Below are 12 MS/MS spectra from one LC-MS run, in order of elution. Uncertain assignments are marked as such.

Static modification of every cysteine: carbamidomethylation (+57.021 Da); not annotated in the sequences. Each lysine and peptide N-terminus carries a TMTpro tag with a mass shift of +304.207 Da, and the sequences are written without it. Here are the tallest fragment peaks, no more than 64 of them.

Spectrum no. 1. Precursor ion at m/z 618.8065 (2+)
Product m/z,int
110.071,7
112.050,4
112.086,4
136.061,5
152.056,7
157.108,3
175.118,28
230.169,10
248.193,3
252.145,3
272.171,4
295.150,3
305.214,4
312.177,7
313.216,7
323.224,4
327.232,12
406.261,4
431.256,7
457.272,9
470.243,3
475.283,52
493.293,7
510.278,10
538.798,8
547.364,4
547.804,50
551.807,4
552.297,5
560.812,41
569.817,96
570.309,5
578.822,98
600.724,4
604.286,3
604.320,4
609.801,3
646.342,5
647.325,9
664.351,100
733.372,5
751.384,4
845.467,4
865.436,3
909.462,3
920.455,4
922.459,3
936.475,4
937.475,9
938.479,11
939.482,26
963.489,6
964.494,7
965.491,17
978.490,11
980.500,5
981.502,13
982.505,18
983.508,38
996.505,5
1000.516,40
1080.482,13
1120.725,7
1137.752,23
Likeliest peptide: TS(ph)PGPTHR
Confidence: near certain
Other contenders: none found
Monoisotopic mass: 1235.5984 Da; Error: +0.0 ppm
Assignments: Imm-H = 110.07 | Imm-R-17 = 112.09 | y1-18 = 157.11 | y1 = 175.12 | y2-17 = 295.15 | tag ion = 305.21 | y2 = 312.18 | b1 = 406.26 | b2-98 = 475.28 | y4 = 510.28 | p-98^2 = 569.82 | p-18^2 = 609.80 | y6-18 = 646.34 | y6-17 = 647.33 | y6 = 664.35 | y7-98 = 733.37

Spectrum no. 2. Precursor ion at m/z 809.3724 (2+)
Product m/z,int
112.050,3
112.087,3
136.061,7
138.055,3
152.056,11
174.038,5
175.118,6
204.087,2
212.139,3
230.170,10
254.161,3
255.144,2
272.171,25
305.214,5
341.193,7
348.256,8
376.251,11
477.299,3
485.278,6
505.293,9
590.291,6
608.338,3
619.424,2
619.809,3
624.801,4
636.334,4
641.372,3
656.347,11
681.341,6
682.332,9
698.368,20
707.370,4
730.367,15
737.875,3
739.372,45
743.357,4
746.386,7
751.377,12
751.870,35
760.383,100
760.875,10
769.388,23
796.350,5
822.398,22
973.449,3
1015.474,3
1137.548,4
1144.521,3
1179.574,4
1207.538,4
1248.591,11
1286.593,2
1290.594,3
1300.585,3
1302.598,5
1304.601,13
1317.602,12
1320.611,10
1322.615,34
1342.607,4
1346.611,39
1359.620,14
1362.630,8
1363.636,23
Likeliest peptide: AEMADSNRS(ph)PR
Confidence: near certain
Other contenders: none found
Monoisotopic mass: 1616.7303 Da; Error: -0.0 ppm; Organism: Mus musculus
Assignments: Imm-R-17 = 112.09 | y1 = 175.12 | y2-18 = 254.16 | y2-17 = 255.14 | y2 = 272.17 | tag ion = 305.21 | y3-98 = 341.19 | a1 = 348.26 | b1 = 376.25 | a2 = 477.30 | b2 = 505.29 | b8^2 = 590.29 | a3 = 608.34 | b9-98^2 = 624.80 | b3 = 636.33 | y6-98 = 698.37 | b4 = 707.37 | p-98^2 = 760.38 | y6 = 796.35 | b5 = 822.40 | y9-98 = 1015.47 | y10-98 = 1144.52 | b8 = 1179.57 | b9-98 = 1248.59

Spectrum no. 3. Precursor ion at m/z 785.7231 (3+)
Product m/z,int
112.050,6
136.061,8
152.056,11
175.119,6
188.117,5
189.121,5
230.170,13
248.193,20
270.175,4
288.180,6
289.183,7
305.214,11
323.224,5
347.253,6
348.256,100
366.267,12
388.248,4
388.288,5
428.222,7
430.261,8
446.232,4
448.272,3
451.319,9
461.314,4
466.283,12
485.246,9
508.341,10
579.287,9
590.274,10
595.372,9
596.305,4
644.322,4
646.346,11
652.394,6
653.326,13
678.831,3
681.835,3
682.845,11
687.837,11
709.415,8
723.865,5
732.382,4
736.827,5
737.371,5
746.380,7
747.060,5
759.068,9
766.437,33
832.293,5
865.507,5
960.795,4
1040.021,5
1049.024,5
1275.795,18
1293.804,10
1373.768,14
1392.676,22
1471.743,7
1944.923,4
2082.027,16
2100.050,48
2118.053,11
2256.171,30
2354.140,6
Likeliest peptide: RTNSTGGSS(ph)GNSVGGGSGK
Confidence: toss-up
Other contenders: RTNSTGGS(ph)SGNSVGGGSGK (toss-up); RTNST(ph)GGSSGNSVGGGSGK (long shot)
The fragments leave the site open.
Organism: Mus musculus
Assignments (best match): y3-18^2 = 289.18 | tag ion = 305.21 | y1 = 451.32 | b1 = 461.31 | y2 = 508.34 | y3 = 595.37 | b10-98^2 = 596.31 | y4 = 652.39 | b11-98^2 = 653.33 | y5 = 709.42 | b12-18^2 = 736.83 | b13-98^2 = 746.38 | y6 = 766.44 | y7 = 865.51 | b12-98 = 1392.68

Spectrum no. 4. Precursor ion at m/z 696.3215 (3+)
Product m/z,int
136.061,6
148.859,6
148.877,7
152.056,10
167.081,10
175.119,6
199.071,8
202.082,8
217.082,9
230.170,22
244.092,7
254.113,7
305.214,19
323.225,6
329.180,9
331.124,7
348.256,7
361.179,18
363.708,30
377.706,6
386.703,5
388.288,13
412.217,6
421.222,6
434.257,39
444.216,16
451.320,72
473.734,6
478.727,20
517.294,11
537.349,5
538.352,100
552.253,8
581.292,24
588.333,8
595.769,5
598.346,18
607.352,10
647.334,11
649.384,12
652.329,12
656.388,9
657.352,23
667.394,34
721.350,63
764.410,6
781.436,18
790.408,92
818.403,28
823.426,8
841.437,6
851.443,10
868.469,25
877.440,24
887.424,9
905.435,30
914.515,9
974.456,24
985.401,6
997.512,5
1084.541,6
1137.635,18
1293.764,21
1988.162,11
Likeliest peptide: EM(ox)AS(ph)PSSESNESK
Confidence: near certain
Other contenders: none found
Monoisotopic mass: 2085.9423 Da; Error: +0.2 ppm; Organism: Mus musculus
Assignments: SE-18 internal = 199.07 | SN internal = 202.08 | SE internal = 217.08 | NE internal = 244.09 | tag ion = 305.21 | ESN internal = 331.12 | b1 = 434.26 | y1 = 451.32 | b2-64 = 517.29 | y2 = 538.35 | b2 = 581.29 | b3-64 = 588.33 | y3-18 = 649.38 | b3 = 652.33 | y3 = 667.39 | b4-98 = 721.35 | y4-17 = 764.41 | y4 = 781.44 | b5-98 = 818.40 | y5-17 = 851.44 | y5 = 868.47 | b6-98 = 905.44 | b6-18 = 985.40 | y6 = 997.51 | y7 = 1084.54

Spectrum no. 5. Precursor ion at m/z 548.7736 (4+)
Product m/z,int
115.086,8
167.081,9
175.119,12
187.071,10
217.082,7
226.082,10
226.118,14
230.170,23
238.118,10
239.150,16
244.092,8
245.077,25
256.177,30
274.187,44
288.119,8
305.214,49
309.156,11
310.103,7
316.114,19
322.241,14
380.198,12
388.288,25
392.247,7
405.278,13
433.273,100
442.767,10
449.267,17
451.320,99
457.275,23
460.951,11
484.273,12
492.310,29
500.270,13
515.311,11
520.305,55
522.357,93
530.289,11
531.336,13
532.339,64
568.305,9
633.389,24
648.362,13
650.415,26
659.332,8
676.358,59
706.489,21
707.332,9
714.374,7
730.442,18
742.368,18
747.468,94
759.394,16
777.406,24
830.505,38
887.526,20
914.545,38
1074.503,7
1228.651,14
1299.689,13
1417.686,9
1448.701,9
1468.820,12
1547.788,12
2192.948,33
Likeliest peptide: QNETADEATT(ph)PQAK
Confidence: likely
Other contenders: QNETADEAT(ph)TPQAK (long shot); QNET(ph)ADEATTPQAK (long shot)
The fragments leave the site open.
Organism: Mus musculus
Assignments (best match): AD internal = 187.07 | DE-28 internal = 217.08 | NE-18 internal = 226.08 | PQ internal = 226.12 | NE internal = 244.09 | DE internal = 245.08 | TAD internal = 288.12 | tag ion = 305.21 | ADE internal = 316.11 | a1 = 405.28 | b1 = 433.27 | y1 = 451.32 | y2 = 522.36 | b2-17 = 530.29 | y3-17 = 633.39 | a3 = 648.36 | y3 = 650.42 | b3-17 = 659.33 | b3 = 676.36 | y4-17 = 730.44 | y4 = 747.47 | b4-18 = 759.39 | b4 = 777.41 | y5-98 = 830.51 | b7-18 = 1074.50 | y12-98 = 1547.79

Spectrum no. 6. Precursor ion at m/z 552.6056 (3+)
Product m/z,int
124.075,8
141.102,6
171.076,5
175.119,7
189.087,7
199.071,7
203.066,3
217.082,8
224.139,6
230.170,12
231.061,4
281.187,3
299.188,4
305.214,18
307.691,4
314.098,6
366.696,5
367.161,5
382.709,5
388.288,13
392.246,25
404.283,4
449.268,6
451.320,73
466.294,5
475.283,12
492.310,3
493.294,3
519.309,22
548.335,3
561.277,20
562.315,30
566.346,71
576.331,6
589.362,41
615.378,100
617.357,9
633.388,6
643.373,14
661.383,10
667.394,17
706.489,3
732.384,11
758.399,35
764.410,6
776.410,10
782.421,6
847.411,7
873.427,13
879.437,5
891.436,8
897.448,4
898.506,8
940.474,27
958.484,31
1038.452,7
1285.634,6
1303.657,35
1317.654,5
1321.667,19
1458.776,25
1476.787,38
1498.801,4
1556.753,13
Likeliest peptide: STS(ph)VDDTDK
Confidence: very likely
Other contenders: none found
Monoisotopic mass: 1654.7948 Da; Error: +0.1 ppm; Organism: Mus musculus
Assignments: tag ion = 305.21 | y4-18^2 = 382.71 | b1 = 392.25 | y1 = 451.32 | b2-18 = 475.28 | b2 = 493.29 | y2-18 = 548.34 | b3-98 = 562.32 | y2 = 566.35 | b4-98 = 661.38 | y3 = 667.39 | y4-18 = 764.41 | b5-98 = 776.41 | y4 = 782.42 | y5-18 = 879.44 | b6-98 = 891.44 | y5 = 897.45

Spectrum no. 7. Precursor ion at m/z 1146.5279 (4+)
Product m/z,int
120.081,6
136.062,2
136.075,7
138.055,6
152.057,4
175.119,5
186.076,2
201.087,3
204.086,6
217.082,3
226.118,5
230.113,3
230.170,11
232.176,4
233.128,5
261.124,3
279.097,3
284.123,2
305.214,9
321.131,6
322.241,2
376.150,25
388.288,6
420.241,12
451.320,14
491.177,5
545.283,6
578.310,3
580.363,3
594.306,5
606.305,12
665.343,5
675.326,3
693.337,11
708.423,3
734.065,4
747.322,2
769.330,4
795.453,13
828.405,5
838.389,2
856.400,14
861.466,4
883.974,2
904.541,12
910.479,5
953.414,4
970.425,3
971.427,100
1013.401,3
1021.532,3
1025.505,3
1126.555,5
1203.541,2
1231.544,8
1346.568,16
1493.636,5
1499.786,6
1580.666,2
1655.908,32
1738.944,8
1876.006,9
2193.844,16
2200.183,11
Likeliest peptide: DGESYDPYDFSEAETQM(ox)PQVHT(ph)PKTDDSQEK
Confidence: near certain
Other contenders: none found
Monoisotopic mass: 4582.0829 Da; Error: -0.1 ppm; Organism: Mus musculus
Assignments: Imm-F = 120.08 | Imm-Y = 136.08 | EA internal = 201.09 | ES internal = 217.08 | PQ internal = 226.12 | TQ internal = 230.11 | PY-28 internal = 233.13 | PY internal = 261.12 | YD internal = 279.10 | tag ion = 305.21 | YDP internal = 376.15 | b1 = 420.24 | y1 = 451.32 | DPYD internal = 491.18 | a3 = 578.31 | y2 = 580.36 | b3 = 606.31 | a4 = 665.34 | b4-18 = 675.33 | b4 = 693.34 | y3 = 708.42 | y4 = 795.45 | a5 = 828.41 | b5-18 = 838.39 | b5 = 856.40 | PKTDD internal = 861.47 | y5 = 910.48 | b6-18 = 953.41 | b6 = 971.43 | y6 = 1025.51 | y7 = 1126.56 | a8 = 1203.54 | b8 = 1231.54 | b9 = 1346.57 | b10 = 1493.64 | b11 = 1580.67 | y9 = 1655.91 | y10-98 = 1738.94 | y11-98 = 1876.01 | y14-98 = 2200.18

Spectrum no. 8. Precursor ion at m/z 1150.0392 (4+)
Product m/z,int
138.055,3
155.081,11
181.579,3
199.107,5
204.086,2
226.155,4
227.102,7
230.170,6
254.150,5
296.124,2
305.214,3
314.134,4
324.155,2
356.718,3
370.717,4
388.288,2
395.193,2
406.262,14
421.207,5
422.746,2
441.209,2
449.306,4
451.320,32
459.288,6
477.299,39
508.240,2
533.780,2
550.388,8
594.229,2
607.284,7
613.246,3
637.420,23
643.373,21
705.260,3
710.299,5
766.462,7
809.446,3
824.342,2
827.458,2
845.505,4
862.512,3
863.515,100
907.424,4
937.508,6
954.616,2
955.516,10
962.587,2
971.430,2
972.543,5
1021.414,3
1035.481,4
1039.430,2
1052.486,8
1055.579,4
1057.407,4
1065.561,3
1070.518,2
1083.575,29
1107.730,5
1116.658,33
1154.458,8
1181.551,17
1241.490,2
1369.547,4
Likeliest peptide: TAPS(ph)PSQQPPPESSDNSQDSQSSTNNAEDLPGVPESVK
Confidence: very likely
Other contenders: none found
Monoisotopic mass: 4596.1274 Da; Error: +0.1 ppm; Organism: Mus musculus
Assignments: PG internal = 155.08 | PE-28 internal = 199.11 | PE internal = 227.10 | PGV internal = 254.15 | PES-18 internal = 296.12 | tag ion = 305.21 | PES internal = 314.13 | PPE internal = 324.16 | b1 = 406.26 | PPPE internal = 421.21 | PSQQ internal = 441.21 | a2 = 449.31 | y1 = 451.32 | b2-18 = 459.29 | b2 = 477.30 | PPPES internal = 508.24 | y2 = 550.39 | PPESSD internal = 613.25 | y3 = 637.42 | b4-98 = 643.37 | PS(ph)PSQQ internal = 705.26 | y4 = 766.46 | b6-98 = 827.46 | y5-18 = 845.51 | y5 = 863.52 | b6-18 = 907.42 | b7-98 = 955.52 | y6 = 962.59 | b7-18 = 1035.48 | b8-98 = 1083.58 | y8 = 1116.66 | b8 = 1181.55

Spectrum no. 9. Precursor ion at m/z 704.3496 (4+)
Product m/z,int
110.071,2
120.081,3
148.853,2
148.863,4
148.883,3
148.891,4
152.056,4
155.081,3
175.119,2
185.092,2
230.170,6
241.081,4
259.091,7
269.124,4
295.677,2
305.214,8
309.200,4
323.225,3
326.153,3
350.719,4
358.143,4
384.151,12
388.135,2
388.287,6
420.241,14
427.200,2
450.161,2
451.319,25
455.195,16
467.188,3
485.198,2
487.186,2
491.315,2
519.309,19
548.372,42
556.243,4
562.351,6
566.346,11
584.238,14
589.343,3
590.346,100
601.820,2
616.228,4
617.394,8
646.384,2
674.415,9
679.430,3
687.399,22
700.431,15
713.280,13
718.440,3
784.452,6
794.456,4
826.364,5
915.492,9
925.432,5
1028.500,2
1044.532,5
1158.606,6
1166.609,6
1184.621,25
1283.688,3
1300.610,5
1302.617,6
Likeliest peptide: DVAPPMEEEIVPGNDTTS(ph)PK
Confidence: near certain
Other contenders: none found
Monoisotopic mass: 2813.3691 Da; Error: +0.1 ppm; Organism: Mus musculus
Assignments: PG internal = 155.08 | EE-18 internal = 241.08 | EE internal = 259.09 | PGN internal = 269.12 | tag ion = 305.21 | y3-98^2 = 309.20 | PPM internal = 326.15 | PME internal = 358.14 | PGND internal = 384.15 | EEE internal = 388.14 | b1 = 420.24 | y1 = 451.32 | PPME internal = 455.20 | PGNDT internal = 485.20 | PMEE internal = 487.19 | a2 = 491.32 | b2 = 519.31 | y2 = 548.37 | a3 = 562.35 | PPMEE internal = 584.24 | b3 = 590.35 | y9-98^2 = 601.82 | PMEEE internal = 616.23 | y3-98 = 617.39 | b4 = 687.40 | PPMEEE internal = 713.28 | y4-98 = 718.44 | b5 = 784.45 | b6 = 915.49 | b7 = 1044.53 | y9 = 1300.61 | b9 = 1302.62

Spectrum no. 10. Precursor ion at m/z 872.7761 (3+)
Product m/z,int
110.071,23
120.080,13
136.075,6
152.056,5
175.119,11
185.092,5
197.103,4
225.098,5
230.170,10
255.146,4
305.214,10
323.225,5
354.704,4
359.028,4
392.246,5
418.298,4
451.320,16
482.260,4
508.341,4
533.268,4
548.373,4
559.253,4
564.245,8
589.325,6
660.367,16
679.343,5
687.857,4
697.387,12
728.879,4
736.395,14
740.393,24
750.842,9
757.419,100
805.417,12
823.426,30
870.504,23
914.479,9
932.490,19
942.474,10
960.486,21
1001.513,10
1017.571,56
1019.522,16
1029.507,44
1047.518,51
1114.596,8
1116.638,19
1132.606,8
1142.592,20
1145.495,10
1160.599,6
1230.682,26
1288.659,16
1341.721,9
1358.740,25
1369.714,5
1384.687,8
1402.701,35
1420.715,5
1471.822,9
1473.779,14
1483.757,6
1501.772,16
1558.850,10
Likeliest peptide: SQS(ph)FSHSIQNVFLPPSSITR
Confidence: likely
Other contenders: SQSFS(ph)HSIQNVFLPPSSITR (long shot); S(ph)QSFSHSIQNVFLPPSSITR (long shot)
The fragments leave the site open.
Organism: Mus musculus
Assignments (best match): Imm-H = 110.07 | Imm-F = 120.08 | y1 = 175.12 | PS internal = 185.09 | SH-28 internal = 197.10 | SH internal = 225.10 | tag ion = 305.21 | b1 = 392.25 | PPSSI internal = 482.26 | b7-18^2 = 564.25 | b3-98 = 589.33 | y6 = 660.37 | b4-98 = 736.40 | y7-17 = 740.39 | b10^2 = 750.84 | y7 = 757.42 | b5-98 = 823.43 | y8 = 870.50 | b6-98 = 960.49 | y9 = 1017.57 | b7-98 = 1047.52 | y10 = 1116.64 | b7 = 1145.50 | b8-98 = 1160.60 | y11 = 1230.68 | b9-98 = 1288.66 | y12-17 = 1341.72 | y12 = 1358.74 | b10-98 = 1402.70 | y13 = 1471.82 | b11-98 = 1501.77 | y14 = 1558.85

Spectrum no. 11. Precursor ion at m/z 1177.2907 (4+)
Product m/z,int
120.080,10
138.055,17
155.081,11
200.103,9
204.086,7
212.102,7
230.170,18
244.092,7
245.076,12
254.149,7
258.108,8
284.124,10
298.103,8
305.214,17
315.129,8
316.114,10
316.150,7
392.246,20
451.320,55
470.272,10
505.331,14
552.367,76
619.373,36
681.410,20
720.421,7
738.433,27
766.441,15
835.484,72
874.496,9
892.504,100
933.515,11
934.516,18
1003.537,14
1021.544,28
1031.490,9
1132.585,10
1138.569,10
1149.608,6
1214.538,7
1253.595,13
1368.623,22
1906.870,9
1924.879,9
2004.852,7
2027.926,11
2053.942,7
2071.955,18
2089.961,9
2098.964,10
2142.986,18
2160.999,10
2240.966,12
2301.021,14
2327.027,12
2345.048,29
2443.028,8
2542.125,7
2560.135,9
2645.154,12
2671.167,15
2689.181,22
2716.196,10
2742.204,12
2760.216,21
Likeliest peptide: SLNFQEDDDTSRETFAS(ph)DTNEALASLDEAQEGPGETK
Confidence: toss-up
Other contenders: SLNFQEDDDTS(ph)RETFASDTNEALASLDEAQEGPGETK (long shot); SLNFQEDDDTSRET(ph)FASDTNEALASLDEAQEGPGETK (long shot); SLNFQEDDDTSRETFASDT(ph)NEALASLDEAQEGPGETK (long shot)
The fragments leave the site open.
Organism: Mus musculus
Assignments (best match): Imm-F = 120.08 | GP internal = 155.08 | AQ internal = 200.10 | GPG internal = 212.10 | NE internal = 244.09 | ED internal = 245.08 | QE internal = 258.11 | EGP internal = 284.12 | DEA-18 internal = 298.10 | tag ion = 305.21 | NEA internal = 315.13 | DEA internal = 316.11 | SLD internal = 316.15 | b1 = 392.25 | y1 = 451.32 | b2 = 505.33 | y2 = 552.37 | b3 = 619.37 | y3 = 681.41 | y4-18 = 720.42 | y4 = 738.43 | b4 = 766.44 | y5 = 835.48 | y6-18 = 874.50 | y6 = 892.50 | y7-18 = 1003.54 | y7 = 1021.54 | b7 = 1138.57 | y8 = 1149.61 | b8 = 1253.60 | b9 = 1368.62 | b14-18 = 1924.88 | b34-17^2 = 2004.85 | b15-18 = 2071.96 | b15 = 2089.96 | b16-18 = 2142.99 | b16 = 2161.00 | b18-98 = 2345.05 | b18 = 2443.03 | b20-98 = 2560.14 | b21-98 = 2689.18 | b22-98 = 2760.22

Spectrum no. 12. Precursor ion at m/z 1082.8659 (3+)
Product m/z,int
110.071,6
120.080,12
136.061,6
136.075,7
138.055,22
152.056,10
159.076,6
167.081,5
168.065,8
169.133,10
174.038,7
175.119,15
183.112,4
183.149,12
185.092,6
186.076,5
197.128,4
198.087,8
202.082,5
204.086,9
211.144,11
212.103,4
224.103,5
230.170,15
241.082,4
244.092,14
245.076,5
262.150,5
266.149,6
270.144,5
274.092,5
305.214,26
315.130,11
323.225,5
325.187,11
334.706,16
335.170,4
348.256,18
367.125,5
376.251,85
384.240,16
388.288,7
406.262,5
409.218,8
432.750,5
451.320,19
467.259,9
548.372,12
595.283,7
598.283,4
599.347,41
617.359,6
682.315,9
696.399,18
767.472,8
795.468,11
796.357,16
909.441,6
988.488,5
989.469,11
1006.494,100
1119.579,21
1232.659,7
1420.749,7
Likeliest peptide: APGS(ph)PVSSLSADQASSSTLLPLNSGEFSR
Confidence: likely
Other contenders: APGSPVS(ph)SLSADQASSSTLLPLNSGEFSR (long shot); APGSPVSS(ph)LSADQASSSTLLPLNSGEFSR (long shot)
The fragments leave the site open.
Organism: Mus musculus
Assignments (best match): Imm-F = 120.08 | SA internal = 159.08 | PV-28 internal = 169.13 | y1 = 175.12 | LP-28 internal = 183.15 | PV internal = 197.13 | NS internal = 202.08 | LP internal = 211.14 | DQ internal = 244.09 | y2 = 262.15 | tag ion = 305.21 | ADQ internal = 315.13 | PLN internal = 325.19 | a1 = 348.26 | b1 = 376.25 | y3 = 409.22 | y5 = 595.28 | PLNSGE internal = 598.28 | b4-98 = 599.35 | y6 = 682.32 | b5-98 = 696.40 | b6-98 = 795.47 | y7 = 796.36 | y8 = 909.44 | y9-18 = 988.49 | y9-17 = 989.47 | y9 = 1006.49 | y10 = 1119.58 | y11 = 1232.66 | y13 = 1420.75

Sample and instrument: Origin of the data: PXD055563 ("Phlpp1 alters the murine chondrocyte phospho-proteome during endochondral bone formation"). Derived from Mus musculus. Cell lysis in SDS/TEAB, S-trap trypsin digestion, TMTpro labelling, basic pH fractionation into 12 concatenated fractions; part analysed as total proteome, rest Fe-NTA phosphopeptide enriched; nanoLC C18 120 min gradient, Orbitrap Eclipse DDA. Sample conditions: material: chondrocytes; extract: phosphopeptide enriched (Fe-NTA); fraction: 09. Proteolytic enzyme: trypsin.